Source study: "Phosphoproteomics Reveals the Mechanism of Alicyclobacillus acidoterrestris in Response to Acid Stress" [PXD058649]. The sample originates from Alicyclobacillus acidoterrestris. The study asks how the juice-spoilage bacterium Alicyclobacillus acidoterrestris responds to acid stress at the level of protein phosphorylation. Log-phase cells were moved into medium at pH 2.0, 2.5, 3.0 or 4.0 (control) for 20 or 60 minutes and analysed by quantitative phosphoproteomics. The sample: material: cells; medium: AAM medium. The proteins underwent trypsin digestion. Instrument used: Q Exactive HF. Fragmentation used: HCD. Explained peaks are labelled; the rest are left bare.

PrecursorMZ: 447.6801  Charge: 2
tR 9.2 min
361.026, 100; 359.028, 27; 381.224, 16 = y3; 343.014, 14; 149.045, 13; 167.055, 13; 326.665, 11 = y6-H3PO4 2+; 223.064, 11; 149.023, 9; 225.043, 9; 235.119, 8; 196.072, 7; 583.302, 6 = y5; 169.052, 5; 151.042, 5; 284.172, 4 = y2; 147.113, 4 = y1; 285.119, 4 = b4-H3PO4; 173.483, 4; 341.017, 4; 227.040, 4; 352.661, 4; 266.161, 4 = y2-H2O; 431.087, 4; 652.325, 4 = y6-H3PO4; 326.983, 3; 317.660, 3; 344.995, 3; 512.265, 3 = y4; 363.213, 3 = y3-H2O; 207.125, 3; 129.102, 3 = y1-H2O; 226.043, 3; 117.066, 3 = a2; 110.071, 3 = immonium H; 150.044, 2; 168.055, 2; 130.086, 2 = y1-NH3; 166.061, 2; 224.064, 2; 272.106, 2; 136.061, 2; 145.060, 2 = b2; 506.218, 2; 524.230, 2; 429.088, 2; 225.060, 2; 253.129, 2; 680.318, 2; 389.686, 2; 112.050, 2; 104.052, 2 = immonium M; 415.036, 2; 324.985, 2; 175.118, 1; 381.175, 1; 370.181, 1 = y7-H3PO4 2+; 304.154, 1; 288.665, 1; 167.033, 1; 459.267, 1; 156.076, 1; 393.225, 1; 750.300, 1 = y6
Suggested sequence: GSS(+79.97)AMPHK
Confidence: high
Other possibilities: n/a
Molecular formula: C33H56N11O14PS
Calculated mass: 893.3467 Da
Mass error: -1.1 ppm
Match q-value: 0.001
Order taken from the database: G1-S2